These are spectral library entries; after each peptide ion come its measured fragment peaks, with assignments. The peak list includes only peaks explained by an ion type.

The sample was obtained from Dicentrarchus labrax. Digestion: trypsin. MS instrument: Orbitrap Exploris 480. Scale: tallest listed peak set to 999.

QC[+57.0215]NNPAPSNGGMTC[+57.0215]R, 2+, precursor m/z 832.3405
    175.120 / 41 y1
    229.094 / 40 internal-NN
    272.068 / 74 b2-NH3
    289.096 / 119 b2
    385.128 / 47 b3-H2O
    386.111 / 48 b3-NH3
    403.140 / 56 b3
    490.207 / 98 y9++
    499.172 / 115 b4-H2O
    500.157 / 248 b4-NH3
    517.182 / 79 b4
    574.253 / 46 y11++
    597.207 / 89 b5-NH3
    667.267 / 45 b6-H2O
    668.248 / 61 b6-NH3
    681.280 / 81 y6
    685.277 / 42 b6
    795.329 / 56 y7
    823.336 / 260 parent-H2O++
    882.346 / 57 y8
    962.387 / 77 y9-NH3
    979.409 / 999 y9
    1050.444 / 155 y10
    1130.476 / 38 y11-NH3
    1147.498 / 702 y11
    1261.542 / 81 y12
    1375.597 / 110 y13
Confidence: firm, 99%

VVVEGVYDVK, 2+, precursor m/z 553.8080
    129.102 / 49 y1-H2O
    136.076 / 38 immonium Y
    147.113 / 64 y1
    157.097 / 17 internal-GV
    171.149 / 999 a2
    199.144 / 639 b2
    201.123 / 91 internal-VE-CO
    229.119 / 107 internal-VE
    246.181 / 176 y2
    279.097 / 27 internal-YD
    286.140 / 68 internal-VEG
    298.212 / 46 b3
    328.188 / 20 internal-VVE
    361.207 / 82 y3
    378.166 / 23 internal-VYD
    385.208 / 70 internal-VVEG
    427.258 / 13 b4
    435.187 / 51 internal-GVYD
    484.278 / 22 b5
    506.262 / 22 y4-H2O
    524.271 / 130 y4
    623.339 / 20 y5
    680.361 / 368 y6
    791.390 / 70 y7-H2O
    809.404 / 348 y7
    908.472 / 621 y8
    1007.537 / 61 y9
Confidence: firm, 99%

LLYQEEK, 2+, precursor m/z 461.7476
    129.102 / 94 y1-H2O
    130.086 / 43 y1-NH3
    136.076 / 203 immonium Y
    147.113 / 83 y1
    199.180 / 913 a2
    227.175 / 191 b2
    258.108 / 34 internal-QE
    258.145 / 84 y2-H2O
    276.155 / 110 y2
    292.129 / 173 internal-YQ
    348.664 / 29 y5++
    387.191 / 158 y3-H2O
    405.199 / 161 y3
    421.170 / 90 internal-YQE
    515.248 / 58 y4-H2O
    516.233 / 100 y4-NH3
    533.260 / 118 y4
    550.213 / 51 internal-YQEE
    678.309 / 14 y5-H2O
    696.319 / 999 y5
    809.404 / 381 y6
Confidence: firm, 99%

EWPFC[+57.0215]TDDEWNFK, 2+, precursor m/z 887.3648
    120.081 / 403 immonium F
    129.102 / 231 y1-H2O
    133.043 / 108 immonium C(cam)
    147.113 / 217 y1
    159.092 / 139 immonium W
    217.133 / 999 internal-PF-CO
    245.128 / 486 internal-PF
    288.134 / 607 a2
    294.181 / 194 y2
    298.118 / 328 b2-H2O
    316.128 / 195 b2
    395.173 / 110 b3-H2O
    405.159 / 250 internal-PFC[+57.0215]
    408.223 / 312 y3
    594.301 / 268 y4
    723.347 / 217 y5
    729.803 / 697 y11++
    736.262 / 110 internal-PFC[+57.0215]TDD
    838.371 / 199 y6
    953.402 / 263 y7
    1054.447 / 558 y8
    1197.453 / 127 y9-NH3
    1214.478 / 821 y9
    1361.545 / 481 y10
    1458.600 / 632 y11
Confidence: firm, 99%